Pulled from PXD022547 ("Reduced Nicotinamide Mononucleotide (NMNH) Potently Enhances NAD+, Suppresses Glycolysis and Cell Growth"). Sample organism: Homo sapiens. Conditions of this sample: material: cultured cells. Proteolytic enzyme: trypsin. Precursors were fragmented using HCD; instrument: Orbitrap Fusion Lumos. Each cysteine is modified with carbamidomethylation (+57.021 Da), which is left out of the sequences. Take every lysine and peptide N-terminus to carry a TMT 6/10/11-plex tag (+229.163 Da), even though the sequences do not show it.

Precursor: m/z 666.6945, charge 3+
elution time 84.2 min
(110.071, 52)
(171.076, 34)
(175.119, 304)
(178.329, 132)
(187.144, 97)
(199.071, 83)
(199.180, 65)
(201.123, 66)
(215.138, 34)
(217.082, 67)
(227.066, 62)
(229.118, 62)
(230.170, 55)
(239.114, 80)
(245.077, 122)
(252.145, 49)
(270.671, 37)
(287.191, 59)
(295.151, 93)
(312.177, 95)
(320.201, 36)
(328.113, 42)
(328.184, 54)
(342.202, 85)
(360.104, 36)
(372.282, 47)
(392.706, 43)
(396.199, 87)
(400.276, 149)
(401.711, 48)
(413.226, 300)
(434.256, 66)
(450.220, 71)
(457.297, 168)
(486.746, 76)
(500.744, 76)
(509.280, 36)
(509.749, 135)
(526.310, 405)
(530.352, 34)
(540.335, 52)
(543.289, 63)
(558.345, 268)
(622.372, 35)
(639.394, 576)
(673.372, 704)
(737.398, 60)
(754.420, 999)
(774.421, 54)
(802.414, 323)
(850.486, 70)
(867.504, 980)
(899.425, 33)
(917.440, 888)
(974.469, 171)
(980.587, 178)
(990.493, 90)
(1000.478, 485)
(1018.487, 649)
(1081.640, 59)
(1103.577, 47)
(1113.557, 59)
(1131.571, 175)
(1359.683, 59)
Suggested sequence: GLGTDEDTIIDIITHR (prob. 99%)
Theoretical neutral mass: 1997.0632 Da
Precursor mass error: -0.8 ppm
Matched intensity: 90%
Backbone bonds with an ion: 15 of 15
Source protein: Annexin A6 (ANXA6, P08133)
Residues: 378-393
Species: Homo sapiens
Precursor neutral mass: 1997.062 Da
Order not shown by the fragments: none
Annotated peaks:
y(6): 754.42
y(7): 867.50
b(7): 917.44
b(5): 673.37
b(8): 1018.49
y(5): 639.39
b(8)-H2O: 1000.48
y(4): 526.31
b(6): 802.41
y(1): 175.12
y(3): 413.23
b(4): 558.35
y(8): 980.59
b(9): 1131.57
b(3): 457.30
b(2): 400.28
int. DE: 245.08
int. TI-CO: 187.14
y(2): 312.18
y(2)-NH3: 295.15
a(8): 990.49
y(3)-NH3: 396.20
int. IID: 342.20
int. TD-H2O: 199.07
int. TH: 239.11
y(7)-NH3: 850.49
int. TD: 217.08
y(7)^2: 434.26
int. ID-CO: 201.12
int. ID: 229.12
int. DE-H2O: 227.07
y(6)-NH3: 737.40
y(9): 1081.64
b(11): 1359.68
b(1): 287.19
b(9)-H2O: 1113.56
intact tag: 230.17
a(6): 774.42
immonium H: 110.07
b(4)-H2O: 540.34
a(9): 1103.58
a(2): 372.28
y(5)^2: 320.20
int. DED: 360.10
y(4)-NH3: 509.28
y(5)-NH3: 622.37
int. TI: 215.14
a(4): 530.35
b(7)-H2O: 899.43